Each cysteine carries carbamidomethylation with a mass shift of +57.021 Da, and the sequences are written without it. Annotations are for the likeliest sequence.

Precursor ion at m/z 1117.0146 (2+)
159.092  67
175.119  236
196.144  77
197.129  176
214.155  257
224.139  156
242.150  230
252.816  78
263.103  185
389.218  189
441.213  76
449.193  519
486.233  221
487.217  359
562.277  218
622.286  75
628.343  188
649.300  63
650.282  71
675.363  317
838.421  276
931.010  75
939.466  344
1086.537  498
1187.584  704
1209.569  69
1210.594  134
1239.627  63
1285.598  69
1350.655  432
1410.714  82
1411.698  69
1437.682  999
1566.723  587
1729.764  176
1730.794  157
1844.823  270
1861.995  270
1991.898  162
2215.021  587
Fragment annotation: 175.12 [y1 +R] | 449.19 [y4 +GCG] | 562.28 [y5 +L] | 675.36 [y6 +L] | 838.42 [y7 +Y] | 939.47 [y8 +T] | 1086.54 [y9 +F] | 1187.58 [y10 +T] | 1350.66 [y11 +Y] | 1437.68 [y12 +S] | 1566.72 [y13 +E] | 1729.76 [y14 +Y] | 1844.82 [y15 +D] | 1991.90 [y16 +F] | 242.15 [b2 +QL] | 389.22 [b3 +F] | 224.14 [b2-18] | 486.23 [b4-18] | 487.22 [b4-17] | 649.30 [b5-18] | 650.28 [b5-17] | 214.16 [a2] | 263.10 [int(FD)]
Sequences that fit:
1. QLFDYESYTFTYLLGCGR, high
Modified residues: only the fixed ones | Molecular formula: C103H145N23O31S | Explained intensity: 76% | Bonds covered: 14 of 17 | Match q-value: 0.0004 | Protein match: Persulfide dioxygenase ETHE1, mitochondrial (NEMVEDRAFT_v1g184895, A7S2J6) | Residues: 9-26 | Organism: Nematostella vectensis | Measured neutral mass: 2232.015 Da

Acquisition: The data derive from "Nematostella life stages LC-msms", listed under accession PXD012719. Sample organism: Nematostella vectensis. Digestion enzyme: trypsin. The peptides were measured on Q Exactive. Charge deconvolution was applied to those fragments whose charge was readable.